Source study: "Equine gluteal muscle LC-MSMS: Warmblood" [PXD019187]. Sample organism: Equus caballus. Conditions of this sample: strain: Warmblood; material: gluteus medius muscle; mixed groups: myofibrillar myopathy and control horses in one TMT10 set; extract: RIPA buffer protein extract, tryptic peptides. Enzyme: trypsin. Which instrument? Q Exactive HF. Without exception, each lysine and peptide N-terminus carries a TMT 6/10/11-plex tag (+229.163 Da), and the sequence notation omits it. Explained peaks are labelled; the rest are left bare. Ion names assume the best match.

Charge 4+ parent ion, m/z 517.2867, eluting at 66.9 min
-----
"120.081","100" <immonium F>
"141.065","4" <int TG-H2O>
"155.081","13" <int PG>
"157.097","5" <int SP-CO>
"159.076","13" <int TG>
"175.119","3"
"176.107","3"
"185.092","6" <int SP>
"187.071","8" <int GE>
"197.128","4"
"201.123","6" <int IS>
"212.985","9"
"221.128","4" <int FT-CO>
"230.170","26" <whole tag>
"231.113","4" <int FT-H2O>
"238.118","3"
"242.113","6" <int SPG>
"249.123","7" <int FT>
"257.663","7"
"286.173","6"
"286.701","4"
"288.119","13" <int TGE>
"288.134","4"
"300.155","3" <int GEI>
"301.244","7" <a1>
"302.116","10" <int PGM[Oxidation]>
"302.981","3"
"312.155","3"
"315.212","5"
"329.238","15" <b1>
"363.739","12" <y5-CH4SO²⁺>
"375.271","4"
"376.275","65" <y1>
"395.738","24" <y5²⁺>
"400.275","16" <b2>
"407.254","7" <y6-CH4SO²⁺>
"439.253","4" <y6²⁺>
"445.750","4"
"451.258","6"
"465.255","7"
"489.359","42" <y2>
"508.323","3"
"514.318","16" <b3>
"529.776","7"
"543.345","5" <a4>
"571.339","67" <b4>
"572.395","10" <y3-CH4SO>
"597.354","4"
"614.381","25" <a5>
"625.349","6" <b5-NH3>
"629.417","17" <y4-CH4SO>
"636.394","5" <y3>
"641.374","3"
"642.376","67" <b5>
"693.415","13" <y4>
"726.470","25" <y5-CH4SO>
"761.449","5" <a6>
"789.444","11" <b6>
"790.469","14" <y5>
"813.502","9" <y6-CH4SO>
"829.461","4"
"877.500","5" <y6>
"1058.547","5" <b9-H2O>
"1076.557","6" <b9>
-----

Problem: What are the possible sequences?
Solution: VANGAFTGEISPGM[Oxidation]IK
Chance of being right: 0.99

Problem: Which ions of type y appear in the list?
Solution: y1, y2, y3, y4, y5 and y6.

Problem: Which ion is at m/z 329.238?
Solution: m/z 329.238 = b1; the first residue (V), charge 1+.

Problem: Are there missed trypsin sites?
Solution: Count: 0.